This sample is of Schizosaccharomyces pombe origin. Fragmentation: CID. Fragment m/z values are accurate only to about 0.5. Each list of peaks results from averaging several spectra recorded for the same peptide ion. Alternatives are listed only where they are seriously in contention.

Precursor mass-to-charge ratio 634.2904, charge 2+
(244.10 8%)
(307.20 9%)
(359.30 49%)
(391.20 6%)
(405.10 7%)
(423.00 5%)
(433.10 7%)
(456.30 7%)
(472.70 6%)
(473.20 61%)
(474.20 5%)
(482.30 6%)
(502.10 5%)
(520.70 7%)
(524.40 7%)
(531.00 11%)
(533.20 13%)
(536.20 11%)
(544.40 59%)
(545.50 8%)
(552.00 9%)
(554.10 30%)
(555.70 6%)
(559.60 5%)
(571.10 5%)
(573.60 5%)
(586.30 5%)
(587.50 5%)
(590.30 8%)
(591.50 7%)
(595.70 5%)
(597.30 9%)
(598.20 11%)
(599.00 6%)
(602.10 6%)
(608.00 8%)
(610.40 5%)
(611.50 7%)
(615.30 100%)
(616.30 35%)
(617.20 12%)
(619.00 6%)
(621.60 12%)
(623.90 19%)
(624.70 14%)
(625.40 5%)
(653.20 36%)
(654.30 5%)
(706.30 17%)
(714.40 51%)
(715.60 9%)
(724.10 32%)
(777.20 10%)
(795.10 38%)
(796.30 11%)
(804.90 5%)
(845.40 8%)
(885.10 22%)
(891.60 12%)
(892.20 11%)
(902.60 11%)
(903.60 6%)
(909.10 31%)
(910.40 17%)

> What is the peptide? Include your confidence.
SDYGMVAANPSR
ID confidence: secure, 99%

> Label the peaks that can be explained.
* 244.10 = y2-H2O
* 359.30 = y3
* 405.10 = b4-H2O
* 473.20 = y4
* 474.20 = y4 isotope
* 533.20 = y10²⁺
* 536.20 = b5-H2O
* 544.40 = y5
* 545.50 = y5 isotope
* 554.10 = b5
* 597.30 = y6-H2O
* 598.20 = y6-NH3
* 615.30 = y6
* 616.30 = y6 isotope
* 653.20 = b6
* 654.30 = b6 isotope
* 706.30 = b7-H2O
* 714.40 = y7
* 715.60 = y7 isotope
* 724.10 = b7
* 777.20 = b8-H2O
* 795.10 = b8
* 845.40 = y8
* 892.20 = b9-NH3
* 902.60 = y9
* 903.60 = y9 isotope
* 909.10 = b9

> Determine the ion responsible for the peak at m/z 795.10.
m/z 795.10 corresponds to b8, i.e. the first 8 residues (SDYGMVAA), charge 1+.

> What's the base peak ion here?
m/z 615.30 is identified as y6, representing the last 6 residues (AANPSR), charge 1+.

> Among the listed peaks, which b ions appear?
b5, b6, b7, b8 and b9.